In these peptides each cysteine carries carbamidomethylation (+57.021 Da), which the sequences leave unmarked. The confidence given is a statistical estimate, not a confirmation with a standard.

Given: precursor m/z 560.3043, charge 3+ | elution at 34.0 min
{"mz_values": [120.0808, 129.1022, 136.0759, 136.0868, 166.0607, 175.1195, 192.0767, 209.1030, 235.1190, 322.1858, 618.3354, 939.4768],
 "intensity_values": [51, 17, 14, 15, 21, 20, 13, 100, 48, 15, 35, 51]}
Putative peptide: AHLAPHLPSHPFAQR
Assignment confidence: 90%
Error: +3.5 ppm
Matched intensity: 80%
Stretches of unproven order: A1-H2, A4-L7, P8-H10, P11-Q14
Peak assignments: 209.1030 b(2); 939.4768 y(8); 120.0808 immonium F; 235.1190 internal-PH; 618.3354 y(5); 175.1195 y(1); 322.1858 b(3)

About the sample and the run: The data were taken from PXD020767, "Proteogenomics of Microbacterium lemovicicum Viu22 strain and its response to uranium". Derived from Microbacterium sp. LEw-1055. Sample details: strain: Viu22. Enzyme: trypsin. Spectra from Q Exactive HF.